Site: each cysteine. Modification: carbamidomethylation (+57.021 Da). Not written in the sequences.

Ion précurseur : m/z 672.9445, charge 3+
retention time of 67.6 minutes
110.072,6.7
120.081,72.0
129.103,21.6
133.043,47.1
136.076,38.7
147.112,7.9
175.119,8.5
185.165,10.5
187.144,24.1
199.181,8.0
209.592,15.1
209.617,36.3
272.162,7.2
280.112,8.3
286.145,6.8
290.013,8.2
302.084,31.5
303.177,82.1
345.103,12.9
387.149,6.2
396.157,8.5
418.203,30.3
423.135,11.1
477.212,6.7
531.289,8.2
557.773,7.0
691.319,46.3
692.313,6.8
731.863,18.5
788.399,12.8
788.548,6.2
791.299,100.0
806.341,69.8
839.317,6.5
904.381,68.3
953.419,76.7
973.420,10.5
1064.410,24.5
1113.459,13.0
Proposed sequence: MRGEDSDLCFDCLDQR
Estimated probability: 0.99
Other possibilities: none
Modifications: only the fixed ones | Molecular formula: C79H125N25O31S3 | Theoretical neutral mass: 2015.8135 Da | Error: -0.9 ppm | Intensity explained: 69% | Bonds covered: 9 of 15 | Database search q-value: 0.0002 | Precursor neutral mass: 2015.812 Da
Identified fragments: F immonium at 120.08, C(cam) immonium at 133.04, y1 at 175.12, y2 at 303.18, b7-H2O++ at 387.15, b7++ at 396.16, y3 at 418.20, CFD internal at 423.14, y7++ at 477.21, y4 at 531.29, y5 at 691.32, b7 at 791.30, y6 at 806.34, b8 at 904.38, y7 at 953.42, b9 at 1064.41, y8 at 1113.46

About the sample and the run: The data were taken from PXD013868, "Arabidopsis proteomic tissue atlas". Species sampled: Arabidopsis thaliana. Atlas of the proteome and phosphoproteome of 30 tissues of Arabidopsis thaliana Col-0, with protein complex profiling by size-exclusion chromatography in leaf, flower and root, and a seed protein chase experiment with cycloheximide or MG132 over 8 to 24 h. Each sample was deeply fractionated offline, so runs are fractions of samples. Sample conditions: strain: Columbia-0; genotype: wild type. Enzymatic digestion was performed using trypsin. Note that the data were acquired on Q Exactive HF with HCD fragmentation.